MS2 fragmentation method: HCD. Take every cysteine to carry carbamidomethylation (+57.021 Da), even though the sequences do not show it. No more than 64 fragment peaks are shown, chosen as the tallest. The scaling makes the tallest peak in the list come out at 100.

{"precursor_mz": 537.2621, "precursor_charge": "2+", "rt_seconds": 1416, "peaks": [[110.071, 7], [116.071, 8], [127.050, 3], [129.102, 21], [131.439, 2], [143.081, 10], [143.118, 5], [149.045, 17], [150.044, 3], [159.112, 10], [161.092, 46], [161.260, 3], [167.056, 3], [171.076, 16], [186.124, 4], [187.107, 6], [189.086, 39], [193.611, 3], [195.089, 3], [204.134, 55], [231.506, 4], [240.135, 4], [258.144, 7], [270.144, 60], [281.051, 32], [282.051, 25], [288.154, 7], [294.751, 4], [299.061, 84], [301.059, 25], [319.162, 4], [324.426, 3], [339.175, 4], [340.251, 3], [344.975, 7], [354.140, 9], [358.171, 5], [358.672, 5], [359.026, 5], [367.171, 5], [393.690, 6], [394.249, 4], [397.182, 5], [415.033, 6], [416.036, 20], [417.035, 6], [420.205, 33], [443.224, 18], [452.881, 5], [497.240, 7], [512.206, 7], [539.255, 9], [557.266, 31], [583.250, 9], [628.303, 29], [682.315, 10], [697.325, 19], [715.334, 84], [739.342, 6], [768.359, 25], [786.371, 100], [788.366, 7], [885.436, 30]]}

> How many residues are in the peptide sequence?
Length: 11 residues.

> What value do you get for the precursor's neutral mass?
A neutral mass of 1072.510 Da follows from (m/z − 1.00728) × 2.

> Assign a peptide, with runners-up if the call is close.
TSVASAHTDGK
Conf.: 99%

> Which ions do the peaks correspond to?
786.371 y8
715.334 y7
270.144 b3-18
204.134 y2
161.092 a2
189.086 b2
420.205 y4
557.266 y5
885.436 y9
628.303 y6
768.359 y8-18
129.102 y1-18
697.325 y7-18
443.224 y9^2+
171.076 b2-18
354.140 HTD internal
539.255 y5-18
110.071 H immonium
288.154 b3
258.144 SVA internal
187.107 y2-17
393.690 y8^2+
367.171 ASAH internal
358.171 y7^2+
397.182 SAHT internal
186.124 y2-18
319.162 y3
240.135 SVA-18 internal

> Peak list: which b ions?
b2 and b3.

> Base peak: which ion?
The peak at m/z 786.371 belongs to y8, i.e. the last 8 residues (ASAHTDGK), charge 1+.